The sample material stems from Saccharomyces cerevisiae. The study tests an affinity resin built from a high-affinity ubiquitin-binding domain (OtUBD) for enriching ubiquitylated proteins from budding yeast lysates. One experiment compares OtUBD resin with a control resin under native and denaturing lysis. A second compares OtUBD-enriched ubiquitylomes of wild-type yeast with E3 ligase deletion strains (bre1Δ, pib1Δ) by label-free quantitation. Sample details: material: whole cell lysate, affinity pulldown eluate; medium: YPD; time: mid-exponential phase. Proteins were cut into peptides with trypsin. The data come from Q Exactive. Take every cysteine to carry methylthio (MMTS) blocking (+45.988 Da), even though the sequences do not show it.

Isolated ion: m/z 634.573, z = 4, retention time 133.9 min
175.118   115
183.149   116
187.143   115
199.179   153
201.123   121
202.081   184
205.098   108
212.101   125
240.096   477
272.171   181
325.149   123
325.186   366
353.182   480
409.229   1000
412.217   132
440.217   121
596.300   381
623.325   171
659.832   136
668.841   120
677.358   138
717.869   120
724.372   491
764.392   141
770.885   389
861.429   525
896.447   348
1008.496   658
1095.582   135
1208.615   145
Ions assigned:
175.118 y1 +R
272.171 y2 +P
409.229 y3 +H
623.325 y5 +VD
724.372 y6 +T
861.429 y7 +H
1008.496 y8 +F
1208.615 y10 +SI
668.841 y11++ +Q
770.885 y13++ +GF
212.101 b2 +NP
325.186 b3 +I
412.217 b4 +S
596.300 b6 +PS
896.447 b9 +VSN
659.832 y11-H2O++
677.358 b7-H2O
764.392 b8-H2O
201.123 internal-IS
202.081 internal-SN
205.098 internal-GF
Proposed sequence: NPISPSVSNVGFQSIFHTVDHPR (0.90); else PNISPSVSNVGFQSIFHTVDHPR (0.05)
Formula: C113H171N33O34
Monoisotopic mass: 2534.2666 Da
Matched intensity: 76%
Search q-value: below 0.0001
Neutral mass: 2534.263 Da
Order taken from the database: N1-P2, P5-S6, V7-N9, G11-F12, S14-I15, V19-D20